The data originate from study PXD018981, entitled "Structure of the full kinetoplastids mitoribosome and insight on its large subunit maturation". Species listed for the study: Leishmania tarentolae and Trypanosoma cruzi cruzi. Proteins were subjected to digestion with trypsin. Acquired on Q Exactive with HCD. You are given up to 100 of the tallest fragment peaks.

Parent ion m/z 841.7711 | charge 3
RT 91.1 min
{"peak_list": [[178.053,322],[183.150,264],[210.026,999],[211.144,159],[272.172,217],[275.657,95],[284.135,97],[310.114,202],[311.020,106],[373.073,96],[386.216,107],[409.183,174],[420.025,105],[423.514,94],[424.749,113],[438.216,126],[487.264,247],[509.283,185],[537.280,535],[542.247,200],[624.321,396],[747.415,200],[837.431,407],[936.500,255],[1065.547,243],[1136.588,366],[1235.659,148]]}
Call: KN(+0.98)GHVPLPIDTDVAEVNVHTNPR
Confidence in the match: probable
Alternative assignments: -
Calculated mass: 2522.2877 Da
Mass error: +1.5 ppm
Bonds covered: 12 of 22
Source protein: Dead/DEAH box helicase-like protein (LtaPh_0908600, A0A640KF27)
Residues: 370-392
Neutral mass: 2522.291 Da
Residues whose order the peaks leave open: K1-H4, P6-L7, P8-D12, N17-V18, P22-R23
Annotation:
int(PL-CO): 183.150
int(PL): 211.144
y2: 272.172
int(N(+0.98)GH): 310.114
y3: 386.216
int(N(+0.98)GHV): 409.183
b4: 438.216
y4: 487.264
a5: 509.283
b5: 537.280
int(PIDTD): 542.247
y5: 624.321
b7: 747.415
y7: 837.431
y8: 936.500
y9: 1065.547
y10: 1136.588
y11: 1235.659